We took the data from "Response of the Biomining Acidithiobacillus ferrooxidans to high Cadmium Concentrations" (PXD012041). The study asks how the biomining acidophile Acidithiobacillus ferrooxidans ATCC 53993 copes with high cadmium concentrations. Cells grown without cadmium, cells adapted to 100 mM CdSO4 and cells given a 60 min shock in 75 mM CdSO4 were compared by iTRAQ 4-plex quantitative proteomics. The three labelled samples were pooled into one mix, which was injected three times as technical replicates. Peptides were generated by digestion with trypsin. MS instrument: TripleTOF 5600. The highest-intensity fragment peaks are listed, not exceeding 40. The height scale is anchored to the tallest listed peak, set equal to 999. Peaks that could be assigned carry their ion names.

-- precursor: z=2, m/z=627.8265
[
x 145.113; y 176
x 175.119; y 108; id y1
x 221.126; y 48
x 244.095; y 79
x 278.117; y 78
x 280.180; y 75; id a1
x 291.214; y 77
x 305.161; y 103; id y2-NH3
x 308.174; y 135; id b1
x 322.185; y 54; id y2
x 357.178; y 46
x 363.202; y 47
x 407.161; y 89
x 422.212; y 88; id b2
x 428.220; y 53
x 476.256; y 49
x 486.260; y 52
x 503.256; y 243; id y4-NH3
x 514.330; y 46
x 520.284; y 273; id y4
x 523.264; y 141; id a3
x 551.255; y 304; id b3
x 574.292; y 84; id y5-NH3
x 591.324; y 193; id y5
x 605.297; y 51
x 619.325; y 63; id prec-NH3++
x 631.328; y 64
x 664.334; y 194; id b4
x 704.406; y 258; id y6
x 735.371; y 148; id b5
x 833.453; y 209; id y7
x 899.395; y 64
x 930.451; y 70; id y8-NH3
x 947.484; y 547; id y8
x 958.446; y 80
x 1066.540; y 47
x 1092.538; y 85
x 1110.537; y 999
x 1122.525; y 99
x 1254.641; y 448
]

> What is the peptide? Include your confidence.
- (itraq4)-YNELAPTFR (99%)

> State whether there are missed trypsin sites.
None were missed.

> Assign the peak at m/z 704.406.
Assignment for m/z 704.406: y6, i.e. the last 6 residues (LAPTFR), charge 1+.